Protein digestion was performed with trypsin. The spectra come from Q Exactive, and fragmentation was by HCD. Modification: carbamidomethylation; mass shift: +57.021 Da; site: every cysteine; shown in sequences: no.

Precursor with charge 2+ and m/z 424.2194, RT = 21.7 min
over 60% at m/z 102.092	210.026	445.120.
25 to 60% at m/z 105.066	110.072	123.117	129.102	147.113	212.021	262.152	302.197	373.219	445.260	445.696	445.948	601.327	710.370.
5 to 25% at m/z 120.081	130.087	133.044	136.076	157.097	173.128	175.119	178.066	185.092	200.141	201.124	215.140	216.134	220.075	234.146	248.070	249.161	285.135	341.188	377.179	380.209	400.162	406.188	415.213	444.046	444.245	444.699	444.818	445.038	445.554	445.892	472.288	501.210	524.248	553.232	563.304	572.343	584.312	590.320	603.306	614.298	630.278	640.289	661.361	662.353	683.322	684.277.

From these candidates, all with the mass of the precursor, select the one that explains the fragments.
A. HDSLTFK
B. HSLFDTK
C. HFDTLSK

Choose C, HFDTLSK. b and y ions matched to peaks: 2 for A, 2 for B and 8 for C.

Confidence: 0.99
Assignments: {"y(1) +K": 147.113, "y(2) +S": 234.146, "y(5) +DTL": 563.304, "y(6) +F": 710.370, "b(2) +HF": 285.135, "b(3) +D": 400.162, "b(4) +T": 501.210, "b(5) +L": 614.298, "y(1)-H2O": 129.102, "y(1)-NH3": 130.087, "y(2)-H2O": 216.134, "b(6)-H2O": 683.322, "precursor-H2O(2+)": 415.213, "H immonium": 110.072, "F immonium": 120.081}